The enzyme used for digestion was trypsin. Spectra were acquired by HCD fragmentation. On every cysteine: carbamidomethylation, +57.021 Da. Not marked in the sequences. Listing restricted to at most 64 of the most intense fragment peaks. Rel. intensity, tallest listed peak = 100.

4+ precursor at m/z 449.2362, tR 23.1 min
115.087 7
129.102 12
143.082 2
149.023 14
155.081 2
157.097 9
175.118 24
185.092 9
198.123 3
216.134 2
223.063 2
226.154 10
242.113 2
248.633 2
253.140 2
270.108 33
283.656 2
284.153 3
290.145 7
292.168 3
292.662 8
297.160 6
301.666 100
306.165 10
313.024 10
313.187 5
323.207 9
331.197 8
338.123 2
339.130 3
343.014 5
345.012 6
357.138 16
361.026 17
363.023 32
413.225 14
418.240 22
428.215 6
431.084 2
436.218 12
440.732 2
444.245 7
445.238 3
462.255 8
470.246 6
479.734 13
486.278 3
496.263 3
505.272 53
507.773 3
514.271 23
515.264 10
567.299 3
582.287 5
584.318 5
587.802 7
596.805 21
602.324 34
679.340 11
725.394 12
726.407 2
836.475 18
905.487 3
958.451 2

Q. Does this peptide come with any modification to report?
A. No, none.

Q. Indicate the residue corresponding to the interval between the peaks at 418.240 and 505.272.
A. Subtraction gives 87.032, which matches the residue mass of serine (S) (87.032).

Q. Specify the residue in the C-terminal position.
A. Residue: arginine (R).

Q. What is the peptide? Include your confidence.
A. AANRTPPKSPGDPSKDR [99%]

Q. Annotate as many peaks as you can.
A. 301.67 -> y5²⁺, 505.27 -> y4, 602.32 -> y5, 270.11 -> internal-PGD, 175.12 -> y1, 514.27 -> b5, 418.24 -> y3, 596.81 -> b12²⁺, 836.48 -> b8, 357.14 -> internal-SPGD, 413.23 -> b4, 479.73 -> y9²⁺, 436.22 -> y8²⁺, 306.17 -> b6²⁺, 226.15 -> internal-PK, 185.09 -> internal-SP, 323.21 -> internal-PPK, 157.10 -> internal-SP-CO, 292.66 -> y5-H2O²⁺, 462.26 -> b9²⁺, 115.09 -> a2, 290.15 -> y2, 587.80 -> b12-H2O²⁺, 428.22 -> internal-DPSK, 297.16 -> b6-H2O²⁺, 584.32 -> y5-H2O, 313.19 -> internal-PKS, 582.29 -> internal-PKSPGD, 486.28 -> a5, 496.26 -> b5-H2O, 905.49 -> b9-H2O, 198.12 -> internal-KS-H2O, 216.13 -> internal-KS, 242.11 -> internal-SPG, 155.08 -> internal-PG, 958.45 -> y9, 248.63 -> b5-H2O²⁺, 253.14 -> y4²⁺, 143.08 -> b2

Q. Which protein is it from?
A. Tubulin polymerization-promoting protein (TPPP, O94811), residues 10 to 26.

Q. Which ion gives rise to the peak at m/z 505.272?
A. The peak at m/z 505.272 comes from y4, that is, the last 4 residues (SKDR), charge 1+.